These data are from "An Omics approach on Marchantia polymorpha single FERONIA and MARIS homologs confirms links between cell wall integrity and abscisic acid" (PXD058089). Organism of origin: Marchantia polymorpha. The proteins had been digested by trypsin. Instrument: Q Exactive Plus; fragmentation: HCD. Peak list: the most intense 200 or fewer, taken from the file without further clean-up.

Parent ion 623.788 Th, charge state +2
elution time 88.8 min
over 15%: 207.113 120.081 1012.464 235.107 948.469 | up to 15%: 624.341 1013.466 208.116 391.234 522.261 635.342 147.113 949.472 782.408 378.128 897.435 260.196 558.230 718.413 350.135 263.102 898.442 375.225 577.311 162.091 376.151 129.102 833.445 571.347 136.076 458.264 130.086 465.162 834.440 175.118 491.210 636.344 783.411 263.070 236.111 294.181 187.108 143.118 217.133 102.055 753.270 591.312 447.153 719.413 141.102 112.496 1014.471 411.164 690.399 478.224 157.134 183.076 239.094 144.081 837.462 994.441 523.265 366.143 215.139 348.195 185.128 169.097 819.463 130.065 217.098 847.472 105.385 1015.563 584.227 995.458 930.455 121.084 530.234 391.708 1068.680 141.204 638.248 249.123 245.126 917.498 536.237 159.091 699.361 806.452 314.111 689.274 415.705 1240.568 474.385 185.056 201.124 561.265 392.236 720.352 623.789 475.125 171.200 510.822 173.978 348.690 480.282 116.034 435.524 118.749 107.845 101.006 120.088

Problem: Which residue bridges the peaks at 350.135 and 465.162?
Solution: The gap comes to 115.027. The residue that fits is aspartate (D), residue mass 115.027.

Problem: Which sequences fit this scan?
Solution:
1) SFDDFLM(+15.99)DLK, probability 99%

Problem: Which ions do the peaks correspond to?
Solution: 120.081 [imm F]; 121.084 [imm F 13C]; 129.102 [y1-H2O]; 130.086 [y1-NH3]; 147.113 [y1]; 207.113 [a2]; 208.116 [a2 13C]; 217.098 [b2-H2O]; 235.107 [b2]; 236.111 [b2 13C]; 260.196 [y2]; 263.070 [internal M(+15.99)D]; 263.102 [internal FD]; 350.135 [b3]; 375.225 [y3]; 376.151 [internal LM(+15.99)D]; 378.128 [internal FDD]; 391.708 [y6 2+]; 447.153 [b4-H2O]; 458.264 [y4-CH4SO]; 465.162 [b4]; 491.210 [internal DDFL]; 522.261 [y4]; 523.265 [y4 13C]; 571.347 [y5-CH4SO]; 623.789 [precursor 2+]; 635.342 [y5]; 636.344 [y5 13C]; 718.413 [y6-CH4SO]; 719.413 [y6-CH4SO 13C]; 782.408 [y6]; 783.411 [y6 13C]; 897.435 [y7]; 898.442 [y7 13C]; 948.469 [y8-CH4SO]; 949.472 [y8-CH4SO 13C]; 994.441 [y8-H2O]; 1012.464 [y8]; 1013.466 [y8 13C]; 1014.471 [y8 13C2]

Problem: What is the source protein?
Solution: Uncharacterized protein (AXG93_3960s1200, A0A176VH24), residues 255 to 264 (not unique: other genes encoding it, 1).